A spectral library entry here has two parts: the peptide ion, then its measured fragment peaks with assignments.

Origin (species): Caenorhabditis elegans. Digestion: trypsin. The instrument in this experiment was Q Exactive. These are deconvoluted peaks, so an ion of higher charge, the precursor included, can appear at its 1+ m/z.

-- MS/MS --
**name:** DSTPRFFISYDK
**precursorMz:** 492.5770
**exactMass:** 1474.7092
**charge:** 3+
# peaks
1172.608: 100 (y9)
512.234: 46 (y4)
147.113: 36 (y1)
262.139: 32 (y2)
546.289: 26
175.072: 23 (a2)
739.311: 21
1109.473: 18
1703.742: 15
288.201: 13
637.835: 13
434.680: 12
997.398: 12
175.119: 11
203.066: 11 (b2)
670.275: 10
637.328: 7 (y10^2)
425.204: 6 (y3)
631.331: 6
298.649: 6
157.061: 5
249.122: 5
240.097: 5
662.834: 5
186.123: 5
244.128: 5 (y2-H2O)
286.101: 4 (b3-H2O)
487.230: 4
624.291: 4
223.107: 4
185.056: 4 (b2-H2O)
417.246: 4
625.315: 3 (y5)
279.097: 3 (int YD)
302.673: 3
187.144: 3
346.183: 3
1027.510: 3
700.365: 3
226.119: 3
P(correct): 0.98

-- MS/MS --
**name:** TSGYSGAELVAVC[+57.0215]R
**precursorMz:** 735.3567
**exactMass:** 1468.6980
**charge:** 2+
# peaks
152.056: 100
1061.530: 40 (y10)
302.134: 31
974.508: 30 (y9)
846.437: 21 (y7)
381.176: 20
228.098: 20 (b3-H2O)
505.257: 16 (y4)
604.316: 11 (y5)
917.489: 11 (y8)
717.406: 9 (y6)
246.109: 8 (b3)
312.048: 8
189.088: 7 (b2)
335.147: 6 (y2)
193.097: 6
174.159: 5
1167.255: 4
1062.326: 4
1453.157: 4
1300.841: 4
1043.558: 4
1165.221: 4
403.701: 4
171.076: 3 (b2-H2O)
141.979: 3
161.112: 3
P(correct): 0.99

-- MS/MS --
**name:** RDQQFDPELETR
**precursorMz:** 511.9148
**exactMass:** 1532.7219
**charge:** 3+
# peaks
744.389: 100 (y6)
528.253: 42 (b4)
790.346: 41 (b6)
889.435: 32
647.334: 25 (y5)
518.292: 24 (y4)
276.166: 21 (y2)
230.113: 16
258.160: 15
159.091: 14
417.218: 14
400.194: 14 (b3)
560.278: 13
175.119: 13 (y1)
500.259: 12 (a4)
199.108: 11 (int PE-CO)
1017.532: 10
147.112: 10
272.134: 10 (b2)
227.102: 8 (int PE)
263.103: 8 (int FD)
888.430: 7
195.076: 7
675.319: 5 (b5)
773.322: 5 (b6-NH3)
405.209: 4 (y3)
652.346: 4
471.914: 3
307.141: 3
170.060: 3
658.296: 3 (b5-NH3)
708.372: 3
213.086: 3 (int DP)
241.133: 2
286.156: 2
246.155: 2
152.057: 2
412.693: 2
212.104: 2
1018.518: 2
P(correct): 0.99